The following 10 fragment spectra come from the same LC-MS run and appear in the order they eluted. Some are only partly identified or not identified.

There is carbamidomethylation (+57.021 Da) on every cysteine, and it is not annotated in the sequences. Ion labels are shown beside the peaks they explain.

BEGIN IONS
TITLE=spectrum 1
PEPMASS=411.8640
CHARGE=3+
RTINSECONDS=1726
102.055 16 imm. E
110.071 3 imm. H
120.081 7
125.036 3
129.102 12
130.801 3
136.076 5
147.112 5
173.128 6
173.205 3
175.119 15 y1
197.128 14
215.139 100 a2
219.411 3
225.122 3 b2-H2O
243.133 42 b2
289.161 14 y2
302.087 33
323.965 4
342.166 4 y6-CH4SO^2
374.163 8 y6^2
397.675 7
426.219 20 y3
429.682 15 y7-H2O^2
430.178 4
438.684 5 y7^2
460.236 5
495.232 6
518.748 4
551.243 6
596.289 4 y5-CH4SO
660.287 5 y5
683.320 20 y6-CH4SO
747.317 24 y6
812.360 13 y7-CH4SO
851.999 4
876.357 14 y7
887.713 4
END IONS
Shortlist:
* LEIESSM[+15.9949]HNR picked at isotope +2, 99%
Modifications: oxidation on M7
Share of listed intensity explained: 70%
Cleavages seen: 7 of 9
Order taken from the database: L1-E2, S6-M7

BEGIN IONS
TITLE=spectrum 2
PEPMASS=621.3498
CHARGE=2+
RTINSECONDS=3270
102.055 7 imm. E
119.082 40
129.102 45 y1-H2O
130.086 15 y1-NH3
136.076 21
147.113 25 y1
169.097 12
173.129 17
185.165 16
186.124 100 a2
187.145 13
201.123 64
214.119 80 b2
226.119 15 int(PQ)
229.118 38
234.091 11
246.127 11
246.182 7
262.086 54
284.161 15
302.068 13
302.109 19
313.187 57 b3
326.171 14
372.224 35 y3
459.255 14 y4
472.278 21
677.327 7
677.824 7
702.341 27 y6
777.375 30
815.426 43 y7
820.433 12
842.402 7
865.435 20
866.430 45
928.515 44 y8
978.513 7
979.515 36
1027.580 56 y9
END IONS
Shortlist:
* NVVILNESPQK picked at isotope +1, 99%
Modifications: none
Share of listed intensity explained: 50%
Cleavages seen: 7 of 10
Order taken from the database: N1-V2, N6-E7, P9-Q10

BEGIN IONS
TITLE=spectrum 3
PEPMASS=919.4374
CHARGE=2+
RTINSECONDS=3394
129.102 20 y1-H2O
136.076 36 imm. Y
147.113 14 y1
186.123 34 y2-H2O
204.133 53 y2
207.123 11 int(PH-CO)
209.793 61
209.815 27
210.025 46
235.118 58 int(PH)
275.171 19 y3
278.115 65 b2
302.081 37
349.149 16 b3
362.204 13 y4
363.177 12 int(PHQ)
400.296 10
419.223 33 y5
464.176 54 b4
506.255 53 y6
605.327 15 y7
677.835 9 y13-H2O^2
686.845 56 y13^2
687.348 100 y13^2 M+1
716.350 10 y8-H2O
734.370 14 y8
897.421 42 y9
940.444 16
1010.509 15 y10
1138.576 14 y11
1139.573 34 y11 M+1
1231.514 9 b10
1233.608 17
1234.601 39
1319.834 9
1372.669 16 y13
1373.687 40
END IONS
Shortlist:
* YNADPHQLYEVSGSAGK picked at isotope +2, 99%
Modifications: none
Share of listed intensity explained: 73%
Cleavages seen: 14 of 16
Order taken from the database: Y1-N2, P5-H6

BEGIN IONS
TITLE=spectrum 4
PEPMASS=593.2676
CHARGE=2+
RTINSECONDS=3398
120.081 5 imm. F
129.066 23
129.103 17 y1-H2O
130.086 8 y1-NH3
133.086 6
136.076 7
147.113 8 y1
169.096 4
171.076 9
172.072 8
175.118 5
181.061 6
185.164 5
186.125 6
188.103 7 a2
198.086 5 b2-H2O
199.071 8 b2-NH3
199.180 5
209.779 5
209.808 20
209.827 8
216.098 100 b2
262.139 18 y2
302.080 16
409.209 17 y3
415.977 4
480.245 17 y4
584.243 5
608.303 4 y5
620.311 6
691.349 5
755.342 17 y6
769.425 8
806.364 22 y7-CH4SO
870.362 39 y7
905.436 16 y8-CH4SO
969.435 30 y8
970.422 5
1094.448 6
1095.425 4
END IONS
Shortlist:
* TNVDM[+15.9949]QAFDK picked at isotope +1, 99%
Modifications: oxidation on M5
Share of listed intensity explained: 66%
Cleavages seen: 8 of 9
Order taken from the database: T1-N2

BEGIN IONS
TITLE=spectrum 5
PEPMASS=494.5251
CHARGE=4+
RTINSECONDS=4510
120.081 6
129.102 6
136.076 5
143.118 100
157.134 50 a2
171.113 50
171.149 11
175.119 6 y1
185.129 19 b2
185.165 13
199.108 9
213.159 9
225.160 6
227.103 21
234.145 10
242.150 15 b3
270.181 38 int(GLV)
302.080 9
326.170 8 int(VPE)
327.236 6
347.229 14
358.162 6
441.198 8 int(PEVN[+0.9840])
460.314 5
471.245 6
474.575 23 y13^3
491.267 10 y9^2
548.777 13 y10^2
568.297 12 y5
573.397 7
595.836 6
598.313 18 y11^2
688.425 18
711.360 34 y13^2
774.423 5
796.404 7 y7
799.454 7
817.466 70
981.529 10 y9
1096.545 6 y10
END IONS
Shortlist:
* ALGLVVPEVN[+0.9840]GKLDGHAQR picked at isotope +1, 70%

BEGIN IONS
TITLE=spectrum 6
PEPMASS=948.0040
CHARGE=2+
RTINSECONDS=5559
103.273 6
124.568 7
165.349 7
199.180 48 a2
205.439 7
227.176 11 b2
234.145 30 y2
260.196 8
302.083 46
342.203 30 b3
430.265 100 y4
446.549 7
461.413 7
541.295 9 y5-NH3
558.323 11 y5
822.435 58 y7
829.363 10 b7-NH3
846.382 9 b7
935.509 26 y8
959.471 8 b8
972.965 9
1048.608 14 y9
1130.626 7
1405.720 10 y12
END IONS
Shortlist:
* IIDFNNELITYQPVSK picked at isotope +1, 99%
Modifications: none
Share of listed intensity explained: 77%
Cleavages seen: 9 of 15
Order taken from the database: N5-E7, T10-Y11, P13-V14, S15-K16

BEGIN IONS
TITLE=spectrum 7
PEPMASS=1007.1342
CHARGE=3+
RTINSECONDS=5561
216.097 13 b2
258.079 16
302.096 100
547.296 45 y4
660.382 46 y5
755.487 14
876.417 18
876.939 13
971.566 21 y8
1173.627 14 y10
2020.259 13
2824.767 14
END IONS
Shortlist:
* NTCHIIMDENNN[+0.9840]STSLSDPTILPQFR picked at isotope +1, 20%
* NTCHIIMDENN[+0.9840]NSTSLSDPTILPQFR picked at isotope +1, 20%
* NTCHIIMDEN[+0.9840]NNSTSLSDPTILPQFR picked at isotope +1, 15%

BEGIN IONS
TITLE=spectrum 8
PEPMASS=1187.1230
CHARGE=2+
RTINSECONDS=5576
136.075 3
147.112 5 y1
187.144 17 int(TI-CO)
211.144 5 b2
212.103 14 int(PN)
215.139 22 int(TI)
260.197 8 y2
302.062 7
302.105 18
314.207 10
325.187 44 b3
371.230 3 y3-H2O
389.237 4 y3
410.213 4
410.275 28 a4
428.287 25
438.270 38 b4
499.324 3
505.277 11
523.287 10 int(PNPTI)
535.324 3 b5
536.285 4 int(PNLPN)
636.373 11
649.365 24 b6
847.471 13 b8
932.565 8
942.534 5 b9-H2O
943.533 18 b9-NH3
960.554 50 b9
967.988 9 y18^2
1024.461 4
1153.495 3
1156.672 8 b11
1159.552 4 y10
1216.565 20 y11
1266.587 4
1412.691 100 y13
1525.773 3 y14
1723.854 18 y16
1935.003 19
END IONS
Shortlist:
* LPNLPNPTIPVGPDEESNVEIK picked at isotope +1, 95%
Modifications: none
Share of listed intensity explained: 79%
Cleavages seen: 12 of 21
Order taken from the database: L1-P2, P7-T8, P10-V11, P13-V19

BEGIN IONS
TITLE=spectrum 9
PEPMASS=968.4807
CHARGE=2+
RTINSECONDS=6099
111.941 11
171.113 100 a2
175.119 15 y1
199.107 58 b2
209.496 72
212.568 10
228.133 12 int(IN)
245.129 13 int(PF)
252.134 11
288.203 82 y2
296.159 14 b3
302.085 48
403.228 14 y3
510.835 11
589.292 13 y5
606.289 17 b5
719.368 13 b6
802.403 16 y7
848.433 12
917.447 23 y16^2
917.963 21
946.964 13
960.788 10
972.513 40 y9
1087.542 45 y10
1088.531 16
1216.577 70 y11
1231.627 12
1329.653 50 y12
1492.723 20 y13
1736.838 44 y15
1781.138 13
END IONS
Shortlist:
* TPPFYIEN[+0.9840]GINVADDLR picked at isotope +1, 90%
Modifications: deamidation on N8
Share of listed intensity explained: 72%
Cleavages seen: 13 of 16
Order taken from the database: G9-I10, N11-V12, A13-D14

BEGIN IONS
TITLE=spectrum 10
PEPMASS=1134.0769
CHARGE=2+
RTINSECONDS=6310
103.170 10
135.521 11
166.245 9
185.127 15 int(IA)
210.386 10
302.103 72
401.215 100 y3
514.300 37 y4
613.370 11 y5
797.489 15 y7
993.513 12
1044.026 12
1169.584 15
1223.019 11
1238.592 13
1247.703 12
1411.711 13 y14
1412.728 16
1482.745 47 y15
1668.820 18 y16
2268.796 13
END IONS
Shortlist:
* GAGDIALWAGNAADADAIVIPER picked at isotope +1, 90%
Modifications: none
Share of listed intensity explained: 54%
Cleavages seen: 7 of 22
Order taken from the database: G1-L7, G10-D16, A17-I18, P21-R23

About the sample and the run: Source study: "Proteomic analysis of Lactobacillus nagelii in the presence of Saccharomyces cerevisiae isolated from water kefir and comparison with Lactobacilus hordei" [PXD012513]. Label-free proteomics of water kefir lactic acid bacteria (Lactobacillus nagelii and Lactobacillus hordei) grown alone or in co-culture with Saccharomyces cerevisiae, to predict metabolic exchange between bacteria and yeast. Cultures were grown in water kefir medium for 10 h in triplicate; this dataset holds a single-culture L. hordei run. The sample: organism: Liquorilactobacillus hordei; strain: TMW 1.1822; material: whole culture cells; treatment: none (single culture); time: 10 hour; medium: water kefir medium. Digestion of the proteins employed trypsin. Spectra from Q Exactive HF, fragmentation method HCD.